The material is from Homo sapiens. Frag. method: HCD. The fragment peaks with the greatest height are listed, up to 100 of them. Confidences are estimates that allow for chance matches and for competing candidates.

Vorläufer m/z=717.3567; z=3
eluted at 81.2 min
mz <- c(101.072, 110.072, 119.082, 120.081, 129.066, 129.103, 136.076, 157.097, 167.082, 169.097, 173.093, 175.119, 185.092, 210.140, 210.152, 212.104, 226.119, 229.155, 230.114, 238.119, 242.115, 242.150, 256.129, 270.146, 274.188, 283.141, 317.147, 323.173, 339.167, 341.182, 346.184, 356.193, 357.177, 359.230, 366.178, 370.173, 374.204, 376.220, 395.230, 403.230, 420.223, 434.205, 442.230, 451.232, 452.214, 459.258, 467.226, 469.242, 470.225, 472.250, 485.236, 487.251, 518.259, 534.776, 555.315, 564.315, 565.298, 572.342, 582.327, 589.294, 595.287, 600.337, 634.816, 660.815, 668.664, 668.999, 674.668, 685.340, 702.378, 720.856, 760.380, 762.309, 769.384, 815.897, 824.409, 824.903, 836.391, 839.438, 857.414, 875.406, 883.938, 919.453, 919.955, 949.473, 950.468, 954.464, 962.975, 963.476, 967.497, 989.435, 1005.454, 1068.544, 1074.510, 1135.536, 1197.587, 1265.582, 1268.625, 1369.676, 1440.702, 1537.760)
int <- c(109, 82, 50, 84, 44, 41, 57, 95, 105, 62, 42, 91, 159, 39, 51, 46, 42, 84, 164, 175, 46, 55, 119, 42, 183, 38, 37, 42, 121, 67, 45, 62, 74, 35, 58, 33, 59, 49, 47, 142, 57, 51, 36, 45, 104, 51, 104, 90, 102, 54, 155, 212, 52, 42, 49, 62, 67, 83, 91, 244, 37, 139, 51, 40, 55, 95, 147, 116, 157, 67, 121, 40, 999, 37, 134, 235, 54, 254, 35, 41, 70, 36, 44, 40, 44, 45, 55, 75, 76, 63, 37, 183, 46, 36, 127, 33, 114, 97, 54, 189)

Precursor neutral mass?
2149.048 Da, where the mass equals 3 times (m/z − 1.00728).

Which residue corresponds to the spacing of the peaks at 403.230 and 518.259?
Measured gap 115.029 versus residue mass 115.027: a match to aspartate (D).

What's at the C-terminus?
R = arginine.

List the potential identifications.
GAPSATQPATAETQHIADQ[Deamidated]VR
Probability correct: 0.99

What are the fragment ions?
{"y14++": 769.384, "y7": 839.438, "y5": 589.294, "y15-NH3++": 824.903, "y14": 1537.760, "y9": 1068.544, "y2": 274.188, "APS-H2O internal": 238.119, "TQ internal": 230.114, "PS internal": 185.092, "y6": 702.378, "b6": 485.236, "y19+++": 674.668, "y3": 403.230, "y15-H2O++": 824.409, "y10": 1197.587, "y14-H2O++": 760.380, "APS internal": 256.129, "y12++": 685.340, "y11": 1268.625, "a2": 101.072, "PS-H2O internal": 167.082, "b6-H2O": 467.226, "PATAE internal": 470.225, "y12": 1369.676, "PS-CO internal": 157.097, "y1": 175.119, "immonium H": 110.072, "y8": 967.497, "y18++ isotope": 963.476, "PSAT internal": 357.177, "y16++": 883.938, "y13++": 720.856, "PATA internal": 341.182, "AP internal": 169.097, "b5-H2O": 366.178, "y7++": 420.223, "y18++": 962.975, "y13": 1440.702, "y4": 518.259, "y11++": 634.816, "TQ-H2O internal": 212.104, "y18-NH3++": 954.464, "y17++ isotope": 919.955, "b2": 129.066, "y8-NH3": 950.468, "AT internal": 173.093, "y9++": 534.776, "b3": 226.119, "PAT internal": 270.146, "b7-H2O": 595.287, "y17++": 919.453}